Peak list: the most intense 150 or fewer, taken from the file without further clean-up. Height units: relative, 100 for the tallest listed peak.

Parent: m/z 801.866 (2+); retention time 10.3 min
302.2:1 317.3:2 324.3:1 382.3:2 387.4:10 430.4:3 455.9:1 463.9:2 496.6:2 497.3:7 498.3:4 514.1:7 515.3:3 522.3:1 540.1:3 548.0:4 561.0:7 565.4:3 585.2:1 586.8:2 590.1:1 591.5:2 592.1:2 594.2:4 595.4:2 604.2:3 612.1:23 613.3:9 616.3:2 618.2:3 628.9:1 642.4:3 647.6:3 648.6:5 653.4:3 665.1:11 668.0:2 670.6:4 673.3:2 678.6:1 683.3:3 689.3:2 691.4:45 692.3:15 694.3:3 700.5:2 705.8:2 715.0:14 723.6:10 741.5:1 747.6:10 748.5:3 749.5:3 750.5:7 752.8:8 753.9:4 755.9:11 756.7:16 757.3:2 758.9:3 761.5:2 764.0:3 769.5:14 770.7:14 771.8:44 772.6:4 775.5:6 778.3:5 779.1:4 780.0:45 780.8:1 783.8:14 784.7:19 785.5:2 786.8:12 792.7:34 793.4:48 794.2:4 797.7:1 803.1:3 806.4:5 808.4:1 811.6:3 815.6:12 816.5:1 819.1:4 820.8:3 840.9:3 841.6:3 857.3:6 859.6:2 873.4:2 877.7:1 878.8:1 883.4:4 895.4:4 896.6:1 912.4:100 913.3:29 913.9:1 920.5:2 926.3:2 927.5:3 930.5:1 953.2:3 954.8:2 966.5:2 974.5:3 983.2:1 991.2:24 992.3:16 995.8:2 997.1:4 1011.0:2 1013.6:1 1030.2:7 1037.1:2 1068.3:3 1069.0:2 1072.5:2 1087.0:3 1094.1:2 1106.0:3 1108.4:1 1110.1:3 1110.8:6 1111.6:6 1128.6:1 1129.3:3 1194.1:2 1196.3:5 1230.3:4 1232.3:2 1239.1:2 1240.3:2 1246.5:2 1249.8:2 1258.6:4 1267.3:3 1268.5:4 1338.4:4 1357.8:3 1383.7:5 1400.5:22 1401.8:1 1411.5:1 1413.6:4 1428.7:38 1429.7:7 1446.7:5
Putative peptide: DYFGAHTYERTDK
Probability correct: 75%
Also possible: nothing close
Measured neutral mass: 1601.717 Da
Fragment assignments: b6 at 691.4, b6 isotope at 692.3, prec-H2O++ at 792.7, y7-NH3 at 895.4, y7-NH3 isotope at 896.6, y7 at 912.4, y7 isotope at 913.3

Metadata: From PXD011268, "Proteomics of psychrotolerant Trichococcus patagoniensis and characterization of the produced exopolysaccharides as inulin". The biological material was derived from Trichococcus patagoniensis. Sample details: strain: DSM 18806T; material: cells; treatment: growth at 30 °C; extract: French press lysate, in-gel tryptic digest; fraction: gel slice c. Protein cleavage by trypsin. The measurements used LTQ Orbitrap as the mass spectrometer and CID for fragmentation. Fragment masses are of low resolution, good to about 0.5 m/z.